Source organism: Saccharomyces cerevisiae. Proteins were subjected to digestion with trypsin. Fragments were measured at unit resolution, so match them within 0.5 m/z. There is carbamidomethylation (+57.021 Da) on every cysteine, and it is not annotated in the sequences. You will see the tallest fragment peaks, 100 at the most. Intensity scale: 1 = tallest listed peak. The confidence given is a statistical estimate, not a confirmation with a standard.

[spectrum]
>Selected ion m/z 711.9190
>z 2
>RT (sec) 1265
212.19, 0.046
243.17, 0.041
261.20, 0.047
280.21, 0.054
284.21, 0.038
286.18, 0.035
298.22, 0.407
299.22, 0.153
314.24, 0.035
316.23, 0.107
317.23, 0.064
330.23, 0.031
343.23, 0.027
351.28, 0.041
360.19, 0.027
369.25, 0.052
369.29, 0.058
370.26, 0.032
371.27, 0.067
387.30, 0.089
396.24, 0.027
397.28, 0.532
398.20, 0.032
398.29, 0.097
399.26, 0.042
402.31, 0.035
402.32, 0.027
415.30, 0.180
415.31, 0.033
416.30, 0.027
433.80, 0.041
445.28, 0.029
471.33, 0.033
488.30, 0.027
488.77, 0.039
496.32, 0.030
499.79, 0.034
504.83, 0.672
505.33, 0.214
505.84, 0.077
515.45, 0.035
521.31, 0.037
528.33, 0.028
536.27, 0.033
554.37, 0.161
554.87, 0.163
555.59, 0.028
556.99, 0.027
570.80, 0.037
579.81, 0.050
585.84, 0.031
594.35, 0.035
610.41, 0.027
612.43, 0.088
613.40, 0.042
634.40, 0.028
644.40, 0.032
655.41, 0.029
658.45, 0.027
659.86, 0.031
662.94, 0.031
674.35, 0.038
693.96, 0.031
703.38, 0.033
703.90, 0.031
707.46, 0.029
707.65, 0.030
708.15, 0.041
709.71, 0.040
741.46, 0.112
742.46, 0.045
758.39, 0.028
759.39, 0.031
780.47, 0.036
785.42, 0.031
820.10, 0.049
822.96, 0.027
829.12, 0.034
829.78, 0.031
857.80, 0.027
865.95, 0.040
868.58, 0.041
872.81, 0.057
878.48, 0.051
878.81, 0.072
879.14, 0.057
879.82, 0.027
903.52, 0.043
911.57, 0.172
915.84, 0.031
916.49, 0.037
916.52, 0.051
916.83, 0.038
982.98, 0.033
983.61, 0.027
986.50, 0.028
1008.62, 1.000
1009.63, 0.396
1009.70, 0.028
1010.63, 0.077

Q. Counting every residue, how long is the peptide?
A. Its length is 13 residues.

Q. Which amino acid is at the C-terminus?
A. Leucine or isoleucine, symbol L/I.

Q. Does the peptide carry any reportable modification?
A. No modification to report.

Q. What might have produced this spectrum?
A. ITTVPGLENIRPL
Match confidence: probable

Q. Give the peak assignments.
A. 298.22: b3-H2O; 316.23: b3; 387.30: a4; 397.28: b4-H2O; 398.20: b4-H2O isotope; 415.30: b4; 504.83: y9²⁺; 554.37: y10²⁺; 612.43: y5; 613.40: y5 isotope; 741.46: y6; 742.46: y6 isotope; 911.57: y8; 1008.62: y9; 1009.63: y9 isotope

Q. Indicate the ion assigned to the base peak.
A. Identity of m/z 1008.62: y9 - the last 9 residues (PGLENIRPL), charge 1+.

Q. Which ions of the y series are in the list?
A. y5, y6, y8, y9 and y10.